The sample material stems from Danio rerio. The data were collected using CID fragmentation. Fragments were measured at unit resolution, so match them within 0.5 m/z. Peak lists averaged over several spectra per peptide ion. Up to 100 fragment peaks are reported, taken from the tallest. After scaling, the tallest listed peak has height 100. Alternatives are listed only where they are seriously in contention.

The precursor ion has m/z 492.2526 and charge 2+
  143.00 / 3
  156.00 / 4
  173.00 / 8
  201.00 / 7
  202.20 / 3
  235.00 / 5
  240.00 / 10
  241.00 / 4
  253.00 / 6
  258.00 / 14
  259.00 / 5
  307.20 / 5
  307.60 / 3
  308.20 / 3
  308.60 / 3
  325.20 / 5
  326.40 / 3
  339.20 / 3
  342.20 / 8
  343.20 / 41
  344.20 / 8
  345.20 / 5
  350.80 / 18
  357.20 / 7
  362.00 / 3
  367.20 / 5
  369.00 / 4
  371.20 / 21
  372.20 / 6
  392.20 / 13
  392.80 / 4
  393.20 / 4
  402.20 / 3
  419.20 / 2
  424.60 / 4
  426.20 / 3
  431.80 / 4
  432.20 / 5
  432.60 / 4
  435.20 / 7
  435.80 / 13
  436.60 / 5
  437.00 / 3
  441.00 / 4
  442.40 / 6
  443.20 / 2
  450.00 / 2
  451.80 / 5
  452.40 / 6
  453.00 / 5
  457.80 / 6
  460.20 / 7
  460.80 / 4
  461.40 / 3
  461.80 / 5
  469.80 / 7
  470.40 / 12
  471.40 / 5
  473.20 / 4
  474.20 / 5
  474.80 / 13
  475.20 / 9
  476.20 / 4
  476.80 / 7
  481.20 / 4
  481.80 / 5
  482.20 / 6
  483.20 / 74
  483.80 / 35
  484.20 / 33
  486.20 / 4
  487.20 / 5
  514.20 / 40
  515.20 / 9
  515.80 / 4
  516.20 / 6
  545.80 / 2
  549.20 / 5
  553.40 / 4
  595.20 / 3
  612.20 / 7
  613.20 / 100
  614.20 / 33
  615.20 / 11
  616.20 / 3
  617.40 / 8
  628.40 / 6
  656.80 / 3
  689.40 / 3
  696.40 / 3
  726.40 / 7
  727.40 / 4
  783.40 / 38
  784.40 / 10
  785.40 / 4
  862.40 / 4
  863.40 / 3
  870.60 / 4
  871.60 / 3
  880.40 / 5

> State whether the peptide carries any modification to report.
Yes. On the peptide: oxidation on M6.

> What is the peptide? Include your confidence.
LSGIVM[Oxidation]NPH (prob. 99%)

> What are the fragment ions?
y1 +H at 156.00 | y3 +NP at 367.20 | y4 +M[Oxidation] at 514.20 | y5 +V at 613.20 | y6 +I at 726.40 | y7 +G at 783.40 | y7^2 at 392.20 | y8^2 +S at 435.80 | b3 +LSG at 258.00 | b4 +I at 371.20 | b5 +V at 470.40 | b6 +M[Oxidation] at 617.40 | b3-H2O at 240.00 | parent-H2O^2 at 483.20 | b4 13C at 372.20 | b5 13C at 471.40 | y4 13C at 515.20 | y5 13C at 614.20 | y7 13C at 784.40